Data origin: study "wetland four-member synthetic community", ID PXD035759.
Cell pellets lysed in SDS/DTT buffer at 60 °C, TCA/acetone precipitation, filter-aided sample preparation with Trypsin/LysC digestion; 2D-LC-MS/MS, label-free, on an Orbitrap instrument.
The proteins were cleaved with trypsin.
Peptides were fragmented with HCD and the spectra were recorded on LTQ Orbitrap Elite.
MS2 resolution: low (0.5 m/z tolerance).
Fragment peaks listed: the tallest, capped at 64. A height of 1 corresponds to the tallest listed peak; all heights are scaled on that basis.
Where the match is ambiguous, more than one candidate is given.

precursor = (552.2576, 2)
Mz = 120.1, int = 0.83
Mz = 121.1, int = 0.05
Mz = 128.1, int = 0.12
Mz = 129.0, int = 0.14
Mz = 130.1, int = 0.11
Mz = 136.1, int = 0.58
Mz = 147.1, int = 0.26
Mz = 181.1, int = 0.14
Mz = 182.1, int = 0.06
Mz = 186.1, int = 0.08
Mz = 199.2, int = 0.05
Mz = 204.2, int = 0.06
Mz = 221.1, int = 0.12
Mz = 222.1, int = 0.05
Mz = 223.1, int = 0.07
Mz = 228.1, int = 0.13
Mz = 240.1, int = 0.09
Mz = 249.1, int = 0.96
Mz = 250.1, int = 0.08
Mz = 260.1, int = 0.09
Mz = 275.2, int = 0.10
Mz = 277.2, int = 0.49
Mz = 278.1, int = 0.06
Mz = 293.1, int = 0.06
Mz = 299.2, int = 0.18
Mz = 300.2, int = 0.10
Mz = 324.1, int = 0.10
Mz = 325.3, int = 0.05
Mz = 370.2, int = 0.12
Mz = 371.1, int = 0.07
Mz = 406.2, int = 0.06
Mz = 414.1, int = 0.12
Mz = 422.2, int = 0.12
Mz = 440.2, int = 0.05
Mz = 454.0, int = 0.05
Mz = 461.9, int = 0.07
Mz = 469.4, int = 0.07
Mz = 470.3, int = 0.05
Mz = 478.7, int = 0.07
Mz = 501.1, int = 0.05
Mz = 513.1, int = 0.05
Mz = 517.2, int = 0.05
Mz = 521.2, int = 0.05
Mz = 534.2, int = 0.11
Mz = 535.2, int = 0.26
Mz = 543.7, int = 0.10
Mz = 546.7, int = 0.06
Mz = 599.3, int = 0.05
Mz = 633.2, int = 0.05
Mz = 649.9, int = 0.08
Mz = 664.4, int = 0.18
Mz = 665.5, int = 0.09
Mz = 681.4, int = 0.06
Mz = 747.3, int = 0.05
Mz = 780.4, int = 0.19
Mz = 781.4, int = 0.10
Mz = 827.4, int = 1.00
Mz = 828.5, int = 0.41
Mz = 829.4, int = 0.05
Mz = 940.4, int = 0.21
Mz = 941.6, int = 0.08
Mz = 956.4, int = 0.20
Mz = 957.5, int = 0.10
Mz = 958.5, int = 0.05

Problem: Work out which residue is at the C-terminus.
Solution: K (lysine).

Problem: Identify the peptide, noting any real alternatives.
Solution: {"FEYEEMKK": "99%"}

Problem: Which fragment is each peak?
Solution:
147.1: y1
275.2: y2
406.2: y3
535.2: y4
664.4: y5
827.4: y6
414.1: y6 2+
956.4: y7
277.2: b2
440.2: b3
129.0: y1-H2O
517.2: y4-H2O
422.2: b3-H2O
940.4: b7-NH3
249.1: a2
136.1: imm Y
665.5: y5 iso1
828.5: y6 iso1
941.6: b7-NH3 iso1

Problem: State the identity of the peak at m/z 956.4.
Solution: The signal at m/z 956.4 corresponds to y7, namely the last 7 residues (EYEEMKK), charge 1+.

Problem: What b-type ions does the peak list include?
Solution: b2 and b3.

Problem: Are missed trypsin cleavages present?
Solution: The sequence shows 1: after K7.